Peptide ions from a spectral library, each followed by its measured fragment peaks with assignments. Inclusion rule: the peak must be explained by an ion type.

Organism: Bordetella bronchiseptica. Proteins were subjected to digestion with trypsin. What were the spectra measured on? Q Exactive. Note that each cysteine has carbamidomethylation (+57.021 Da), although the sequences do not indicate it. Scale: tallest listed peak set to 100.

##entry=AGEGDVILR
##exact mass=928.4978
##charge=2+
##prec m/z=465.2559
|m/z|Int.|label|
|---:|---:|---:|
|858.466|23.5|y8|
|801.445|17.1|y7|
|672.405|55.7|y6|
|615.380|12.1|y5|
|500.356|38.4|y4|
|401.287|31.0|y3|
|288.204|23.3|y2|
|271.177|15.3|y2-NH3|
|175.119|100.0|y1|
|158.093|53.6|y1-NH3|
|129.066|41.7|b2|
|112.087|16.4|Imm-R-NH3|
|102.056|50.5|Imm-E|
|101.072|29.4|a2|
$$$$
Chance of being right: 0.99

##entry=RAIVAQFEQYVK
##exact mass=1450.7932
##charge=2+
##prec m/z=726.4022
|m/z|Int.|label|
|---:|---:|---:|
|1305.706|4.6|b11|
|1277.697|6.3|y11-H2O|
|1206.619|10.4|b10|
|1178.630|10.9|a10|
|1043.561|26.0|b9|
|915.502|28.8|b8|
|887.509|4.9|a8|
|786.458|16.0|b7|
|639.394|24.5|b6|
|440.294|4.7|b4|
|405.176|5.6|QFE internal|
|277.119|8.5|FE internal|
|246.180|16.4|y2|
|213.160|7.3|IV internal|
|185.164|10.5|IV-CO internal|
|171.112|5.4|VA internal|
|147.113|50.2|y1|
|143.118|7.0|VA-CO internal|
|136.076|100.0|Imm-Y|
|130.086|28.5|y1-NH3|
|129.102|59.2|y1-H2O|
|120.081|50.0|Imm-F|
|112.087|5.4|Imm-R-NH3|
|102.055|13.6|Imm-E|
|101.071|25.0|Imm-Q|
$$$$
Chance of being right: 0.99

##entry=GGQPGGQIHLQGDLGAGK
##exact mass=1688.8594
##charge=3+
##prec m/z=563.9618
|m/z|Int.|label|
|---:|---:|---:|
|995.524|11.9|y10|
|858.473|10.6|y9|
|745.389|6.6|y8|
|590.306|7.5|PGGQIH internal|
|453.245|6.4|PGGQI internal|
|340.161|18.9|b4|
|332.193|13.8|y4|
|275.170|6.4|y3|
|257.161|11.1|y3-H2O|
|243.108|18.6|b3|
|215.115|6.3|a3|
|204.134|29.6|y2|
|186.124|29.1|y2-H2O|
|186.088|12.1|GAG internal|
|147.113|30.5|y1|
|130.087|15.6|y1-NH3|
|129.103|100.0|y1-H2O|
|115.051|46.7|b2|
|110.072|33.3|Imm-H|
|101.071|82.9|Imm-Q|
$$$$
Chance of being right: 0.99

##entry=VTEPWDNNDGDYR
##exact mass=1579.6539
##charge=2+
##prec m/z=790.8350
|m/z|Int.|label|
|---:|---:|---:|
|1251.500|33.0|y10|
|1154.452|23.0|y9|
|968.370|33.8|y8|
|853.344|24.4|y7|
|836.319|5.8|y7-NH3|
|739.302|9.0|y6|
|626.258|17.9|y10²⁺|
|625.255|7.3|y5|
|510.234|22.0|y4|
|399.168|12.5|PWD internal|
|338.182|100.0|y2|
|321.155|6.3|y2-NH3|
|312.156|10.9|b3-H2O|
|284.140|14.9|PW internal|
|256.145|23.3|PW-CO internal|
|201.123|15.5|b2|
|183.113|64.3|b2-H2O|
|175.119|48.1|y1|
|173.129|21.0|a2|
|159.092|36.6|Imm-W|
|158.093|7.4|y1-NH3|
|136.076|9.4|Imm-Y|
|112.087|7.0|Imm-R-NH3|
|102.056|30.2|Imm-E|
$$$$
Chance of being right: 0.99

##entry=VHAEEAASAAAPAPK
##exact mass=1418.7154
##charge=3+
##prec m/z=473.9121
|m/z|Int.|label|
|---:|---:|---:|
|777.351|7.6|b8-H2O|
|712.397|7.5|y8|
|708.334|7.1|b7|
|637.286|21.6|b6|
|625.373|6.1|y7|
|566.255|12.6|b5|
|554.331|22.2|y6|
|483.293|11.5|y5|
|412.256|24.8|y4|
|308.172|8.8|b3|
|244.165|51.6|y2|
|237.135|16.8|b2|
|226.155|8.2|y2-H2O|
|147.113|12.5|y1|
|130.086|7.9|y1-NH3|
|129.102|100.0|y1-H2O|
|110.072|26.7|Imm-H|
|102.055|25.6|Imm-E|
$$$$
Chance of being right: 0.99